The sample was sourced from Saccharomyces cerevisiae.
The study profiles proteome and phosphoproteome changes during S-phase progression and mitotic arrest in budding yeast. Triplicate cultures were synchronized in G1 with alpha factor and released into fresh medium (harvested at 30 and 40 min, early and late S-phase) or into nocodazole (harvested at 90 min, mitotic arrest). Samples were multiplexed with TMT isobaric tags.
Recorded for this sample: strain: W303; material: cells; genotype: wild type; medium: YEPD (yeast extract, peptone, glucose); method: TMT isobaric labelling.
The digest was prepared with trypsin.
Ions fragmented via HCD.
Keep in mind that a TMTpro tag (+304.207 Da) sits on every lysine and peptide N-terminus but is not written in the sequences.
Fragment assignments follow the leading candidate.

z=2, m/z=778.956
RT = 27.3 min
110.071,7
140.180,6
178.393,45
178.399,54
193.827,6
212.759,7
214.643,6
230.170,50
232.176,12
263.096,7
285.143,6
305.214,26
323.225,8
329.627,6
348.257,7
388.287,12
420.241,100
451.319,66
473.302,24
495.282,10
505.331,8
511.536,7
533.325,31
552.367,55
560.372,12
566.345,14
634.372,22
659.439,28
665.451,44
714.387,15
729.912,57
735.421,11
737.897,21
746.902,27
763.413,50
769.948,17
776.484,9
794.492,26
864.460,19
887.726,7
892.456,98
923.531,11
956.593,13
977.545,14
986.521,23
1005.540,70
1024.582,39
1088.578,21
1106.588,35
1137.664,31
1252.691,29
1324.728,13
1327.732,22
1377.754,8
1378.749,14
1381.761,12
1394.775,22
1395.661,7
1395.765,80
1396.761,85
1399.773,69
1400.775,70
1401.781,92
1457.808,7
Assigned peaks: 305.214 is cleaved tag, 420.241 is b1+, 451.319 is y1+, 505.331 is a2+, 533.325 is b2+, 552.367 is y2+, 634.372 is b3+, 665.451 is y3+, 735.421 is a4+, 763.413 is b4+, 769.948 is p-H2O++, 776.484 is y4-H2O+, 794.492 is y4+, 864.460 is a5+, 892.456 is b5+, 923.531 is y5+, 977.545 is a6+, 1005.540 is b6+, 1024.582 is y6+, 1088.578 is b7-H2O+, 1106.588 is b7+, 1137.664 is y7+
Call: DITEELTK [confident]
Modified residues: only the fixed ones; Elemental formula: C56[13C]14H119N11[15N]4O23; Calculated monoisotopic mass: 1555.8954 Da; Bond coverage: 7 of 7; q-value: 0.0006; Protein: Protein ZDS1 (ZDS1, P50111); Taxon: Saccharomyces cerevisiae; Measured neutral mass: 1555.897 Da